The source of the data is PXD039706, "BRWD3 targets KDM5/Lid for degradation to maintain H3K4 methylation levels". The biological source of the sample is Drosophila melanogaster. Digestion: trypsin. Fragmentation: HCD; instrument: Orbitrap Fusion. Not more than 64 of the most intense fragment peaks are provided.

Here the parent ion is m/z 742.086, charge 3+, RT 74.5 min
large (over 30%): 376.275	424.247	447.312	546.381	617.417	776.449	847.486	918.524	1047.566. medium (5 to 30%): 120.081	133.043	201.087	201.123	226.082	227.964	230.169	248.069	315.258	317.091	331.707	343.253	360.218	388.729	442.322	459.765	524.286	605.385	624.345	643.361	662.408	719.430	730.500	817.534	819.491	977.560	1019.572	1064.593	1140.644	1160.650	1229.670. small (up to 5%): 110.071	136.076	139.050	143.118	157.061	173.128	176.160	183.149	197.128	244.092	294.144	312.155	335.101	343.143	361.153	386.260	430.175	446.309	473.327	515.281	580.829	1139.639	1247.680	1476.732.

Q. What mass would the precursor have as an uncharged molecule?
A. 2223.236 Da, i.e. (m/z − 1.00728) × 3.

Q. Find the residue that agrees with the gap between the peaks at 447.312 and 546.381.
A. gap=99.069; residue=valine (V); residue mass=99.068

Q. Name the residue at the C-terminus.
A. Lysine [K].

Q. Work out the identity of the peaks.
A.
mz,ion
1047.57,b9
447.31,y2
847.49,b7
617.42,y4
776.45,b6
546.38,y3
918.52,b8
376.28,y1
230.17,cleaved tag
1160.65,b10
201.09,AE internal
343.25,b1
730.50,y5
442.32,b2
605.39,b3
524.29,y8-NH3^2+
817.53,y6
133.04,Imm-C(cam)
201.12,IS internal
719.43,b5
248.07,SC[+57.0215] internal
1229.67,b11-H2O
977.56,y7
1019.57,a9
819.49,a7
317.09,SC[+57.0215]S-H2O internal
662.41,b4
1064.59,y8
315.26,a1
580.83,y9-NH3^2+
1247.68,b11
1476.73,b13-H2O
136.08,Imm-Y
335.10,SC[+57.0215]S internal
173.13,IS-CO internal
343.14,ISC[+57.0215]-H2O internal
361.15,ISC[+57.0215] internal

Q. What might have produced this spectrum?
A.
* [+229.1629]-IVYGGGAAEISC[+57.0215]SLAVAK[+229.1629] - 99%

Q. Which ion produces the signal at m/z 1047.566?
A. Peak at m/z 1047.566, assigned b9: the first 9 residues (IVYGGGAAE), charge 1+.

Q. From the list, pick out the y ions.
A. y1, y2, y3, y4, y5, y6, y7 and y8.

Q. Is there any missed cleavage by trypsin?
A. None.